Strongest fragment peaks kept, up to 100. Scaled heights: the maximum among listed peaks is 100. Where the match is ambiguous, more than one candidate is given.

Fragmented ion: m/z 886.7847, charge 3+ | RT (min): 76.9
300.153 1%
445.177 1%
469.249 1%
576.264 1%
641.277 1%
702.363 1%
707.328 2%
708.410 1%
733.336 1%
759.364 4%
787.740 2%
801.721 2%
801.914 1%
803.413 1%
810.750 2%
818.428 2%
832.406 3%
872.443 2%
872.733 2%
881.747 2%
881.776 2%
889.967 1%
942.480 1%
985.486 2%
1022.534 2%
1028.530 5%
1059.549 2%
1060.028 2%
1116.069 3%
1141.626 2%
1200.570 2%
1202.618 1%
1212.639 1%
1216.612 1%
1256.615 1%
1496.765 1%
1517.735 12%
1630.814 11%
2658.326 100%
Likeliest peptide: DLAEIFSKEEFHALPVVDNDELK
Certainty: fairly confident, 90%
Molecular formula: C120H184N28O40
Precursor mass error: +3.7 ppm
Explained intensity: 80%
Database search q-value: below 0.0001
Source protein: CBS domain-containing protein (SAMN05444388_101878, A0A1M5HIM7)
Residues: 100-122
Taxon: Flavobacterium johnsoniae
Neutral mass: 2657.332 Da
Order taken from the database: D1-L2, E4-F6, S7-E10, F11-H12, P15-V16, D18-L22
Peaks accounted for: y6 = 733.34; y7 = 832.41; y9 = 1028.53; y10 = 1141.63; y11 = 1212.64; y13 = 1496.77; y17 2+ = 985.49; y21 3+ = 810.75; b3 = 300.15; b13 = 1517.74; b13 2+ = 759.36; b14 = 1630.81; b22 2+ = 1256.62; precursor = 2658.33

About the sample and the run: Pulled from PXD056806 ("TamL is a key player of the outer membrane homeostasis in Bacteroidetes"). organism=Flavobacterium johnsoniae. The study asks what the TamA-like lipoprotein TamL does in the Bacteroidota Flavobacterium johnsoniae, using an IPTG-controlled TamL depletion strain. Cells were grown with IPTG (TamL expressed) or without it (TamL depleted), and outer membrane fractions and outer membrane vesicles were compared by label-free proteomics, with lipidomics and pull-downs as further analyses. Recorded for this sample: medium: CYE medium. Proteins were subjected to digestion with trypsin. Measured on timsTOF Pro.